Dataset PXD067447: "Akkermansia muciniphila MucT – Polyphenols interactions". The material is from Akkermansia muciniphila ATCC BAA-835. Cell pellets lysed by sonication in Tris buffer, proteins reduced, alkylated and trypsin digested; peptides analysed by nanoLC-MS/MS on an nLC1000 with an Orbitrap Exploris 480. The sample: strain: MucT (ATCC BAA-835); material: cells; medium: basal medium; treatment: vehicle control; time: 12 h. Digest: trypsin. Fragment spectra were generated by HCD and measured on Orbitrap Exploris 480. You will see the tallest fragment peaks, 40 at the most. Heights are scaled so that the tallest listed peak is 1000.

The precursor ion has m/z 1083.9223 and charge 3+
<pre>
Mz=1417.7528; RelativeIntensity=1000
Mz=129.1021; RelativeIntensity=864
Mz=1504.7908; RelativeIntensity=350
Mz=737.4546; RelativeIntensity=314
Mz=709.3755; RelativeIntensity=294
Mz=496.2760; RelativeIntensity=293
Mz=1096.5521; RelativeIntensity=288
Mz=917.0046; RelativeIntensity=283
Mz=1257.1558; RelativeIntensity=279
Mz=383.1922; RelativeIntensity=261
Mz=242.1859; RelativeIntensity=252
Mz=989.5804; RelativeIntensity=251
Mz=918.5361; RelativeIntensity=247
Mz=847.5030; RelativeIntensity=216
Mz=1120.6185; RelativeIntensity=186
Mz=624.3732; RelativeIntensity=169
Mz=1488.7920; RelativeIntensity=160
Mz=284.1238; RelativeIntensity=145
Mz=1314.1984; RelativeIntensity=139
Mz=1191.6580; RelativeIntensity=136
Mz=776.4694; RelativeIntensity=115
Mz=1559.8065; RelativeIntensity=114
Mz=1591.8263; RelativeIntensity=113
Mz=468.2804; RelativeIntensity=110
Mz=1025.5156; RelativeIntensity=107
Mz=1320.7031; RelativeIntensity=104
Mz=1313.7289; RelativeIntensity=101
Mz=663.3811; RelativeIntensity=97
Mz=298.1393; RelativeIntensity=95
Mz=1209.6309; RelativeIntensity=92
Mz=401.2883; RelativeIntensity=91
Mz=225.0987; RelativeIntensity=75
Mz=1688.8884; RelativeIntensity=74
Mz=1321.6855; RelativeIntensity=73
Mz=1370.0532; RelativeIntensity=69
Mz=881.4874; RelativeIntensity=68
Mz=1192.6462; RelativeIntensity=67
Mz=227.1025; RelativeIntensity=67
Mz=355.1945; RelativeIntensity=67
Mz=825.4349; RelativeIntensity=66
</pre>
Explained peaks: 401.29 y3 +LLR, 663.38 y5 +FD, 776.47 y6 +L, 847.50 y7 +A, 918.54 y8 +A, 989.58 y9 +A, 1120.62 y10 +M, 1191.66 y11 +A, 1320.70 y12 +E, 1417.75 y13 +P, 709.38 y13(2+), 1488.79 y14 +A, 1688.89 y16 +EA, 1257.16 y23(2+), 1504.79 y28(2+), 242.19 b2 +LK, 624.37 b6, 737.45 b7 +L, 881.49 b16(2+), 917.00 b17(2+) +A, 227.10 int(PE), 284.12 int(PDA), 298.14 int(APE), 383.19 int(PDAV), 496.28 int(PDAVL)
Peptide: LKPDAVLPEELKEVEAAPEAMAAALFDLLR
Match confidence: 99%
Formula: C147H241N35O45S; Theoretical neutral mass: 3248.7367 Da; Precursor mass error: +2.6 ppm; Matched intensity: 70%; Bond coverage: 15 of 29; Source protein: RNA helicase (Amuc_0452, B2UNH8); Position in protein: 394-423; Precursor neutral mass: 3248.745 Da; Residues the ladder does not order: L1-K2, P3-V6, P8-V14, E15-A16, F26-D27, L28-R30